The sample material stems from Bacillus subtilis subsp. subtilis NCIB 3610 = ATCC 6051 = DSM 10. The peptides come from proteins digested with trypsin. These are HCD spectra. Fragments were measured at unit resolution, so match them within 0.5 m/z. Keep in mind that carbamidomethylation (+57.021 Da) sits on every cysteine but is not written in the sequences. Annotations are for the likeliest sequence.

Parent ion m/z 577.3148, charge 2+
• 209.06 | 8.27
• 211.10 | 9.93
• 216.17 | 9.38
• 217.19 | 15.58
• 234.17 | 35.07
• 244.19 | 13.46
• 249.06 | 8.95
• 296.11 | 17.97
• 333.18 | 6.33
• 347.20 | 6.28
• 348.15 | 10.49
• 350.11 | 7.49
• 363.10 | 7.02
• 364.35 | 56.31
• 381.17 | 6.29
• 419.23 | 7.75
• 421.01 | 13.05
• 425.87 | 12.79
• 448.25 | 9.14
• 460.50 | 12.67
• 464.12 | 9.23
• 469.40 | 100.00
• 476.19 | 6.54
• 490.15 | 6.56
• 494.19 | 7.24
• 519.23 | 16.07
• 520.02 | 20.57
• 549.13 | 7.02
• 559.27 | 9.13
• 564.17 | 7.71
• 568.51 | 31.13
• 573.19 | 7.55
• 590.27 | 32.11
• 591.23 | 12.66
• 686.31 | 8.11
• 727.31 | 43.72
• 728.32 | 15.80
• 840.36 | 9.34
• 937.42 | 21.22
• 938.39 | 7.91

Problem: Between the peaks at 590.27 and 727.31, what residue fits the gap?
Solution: Subtraction gives 137.04, which matches the residue mass of histidine (H) (137.06).

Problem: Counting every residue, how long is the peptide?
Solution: A total of 11 residues.

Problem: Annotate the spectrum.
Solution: y2 at 234.17 | y3 at 347.20 | y4 at 448.25 | y5 at 519.23 | y6 at 590.27 | y7 at 727.31 | y7^2 at 364.35 | y8 at 840.36 | y8^2 at 421.01 | y9 at 937.42 | y9^2 at 469.40 | y10^2 at 520.02 | b5 at 564.17 | y6-NH3 at 573.19 | b2 or y2-NH3 at 217.19 | b3-H2O or y6^2 at 296.11 | p-H2O^2 at 568.51 | y6 M+1 at 591.23 | y7 M+1 at 728.32 | y9 M+1 at 938.39

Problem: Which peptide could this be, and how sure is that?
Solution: DTPLHAATISK - 99%

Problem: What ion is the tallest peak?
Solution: The peak at m/z 469.40 is assigned to y9^2, which represents the last 9 residues (PLHAATISK), charge 2+.

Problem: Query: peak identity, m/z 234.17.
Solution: m/z 234.17 is y2: the last 2 residues (SK), charge 1+.